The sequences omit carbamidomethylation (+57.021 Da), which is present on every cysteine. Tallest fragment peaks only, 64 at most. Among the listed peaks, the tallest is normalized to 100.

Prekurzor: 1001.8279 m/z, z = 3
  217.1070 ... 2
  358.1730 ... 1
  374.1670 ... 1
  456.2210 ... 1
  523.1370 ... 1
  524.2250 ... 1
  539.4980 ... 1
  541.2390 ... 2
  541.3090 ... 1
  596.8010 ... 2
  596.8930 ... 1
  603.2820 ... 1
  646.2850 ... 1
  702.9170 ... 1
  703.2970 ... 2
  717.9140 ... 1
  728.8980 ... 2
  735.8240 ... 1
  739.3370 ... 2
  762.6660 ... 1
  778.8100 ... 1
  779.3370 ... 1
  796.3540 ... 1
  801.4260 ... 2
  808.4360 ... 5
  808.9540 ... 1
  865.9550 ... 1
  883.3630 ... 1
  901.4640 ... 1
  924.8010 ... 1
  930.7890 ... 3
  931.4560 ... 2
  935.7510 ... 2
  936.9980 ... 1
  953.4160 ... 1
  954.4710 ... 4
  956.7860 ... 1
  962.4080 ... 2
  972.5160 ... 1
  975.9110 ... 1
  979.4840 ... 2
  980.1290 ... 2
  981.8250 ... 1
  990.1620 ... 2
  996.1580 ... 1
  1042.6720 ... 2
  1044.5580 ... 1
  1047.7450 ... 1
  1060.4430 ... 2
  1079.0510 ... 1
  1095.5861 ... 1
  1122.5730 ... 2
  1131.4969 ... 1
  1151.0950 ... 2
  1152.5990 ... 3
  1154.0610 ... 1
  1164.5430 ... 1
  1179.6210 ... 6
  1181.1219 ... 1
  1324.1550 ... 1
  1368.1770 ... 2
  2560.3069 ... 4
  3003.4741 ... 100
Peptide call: AAAGSSGGSGGSAAAAAADPDAFNFVQVGRPIR (confidence 90%)
Calculated mass: 3002.4595 Da
Explained intensity: 67%
Cleavages seen: 12 of 32
Organism: Chlamydomonas reinhardtii
Residues whose order the peaks leave open: G4-S5, S6-S9, P20-R33
Annotated peaks:
3003.4741: precursor+
1179.6210: y24++
808.4360: y14++
954.4710: y31+++
930.7890: y30+++
703.2970: b10+
1122.5730: y22++
541.2390: b8-H2O+
1151.0950: y23++
996.1580: precursor-NH3+++
646.2850: b9+
1079.0510: y21++
936.9980: y17++
358.1730: b5+
1131.4969: b16+
865.9550: y15++
972.5160: y18++
901.4640: y16++

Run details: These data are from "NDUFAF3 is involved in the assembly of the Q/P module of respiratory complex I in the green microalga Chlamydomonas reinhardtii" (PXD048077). The biological source of the sample is Chlamydomonas reinhardtii. Sample conditions: material: purified mitochondria; extract: immunoprecipitation eluate. The protease used was trypsin. Data were collected on Q Exactive.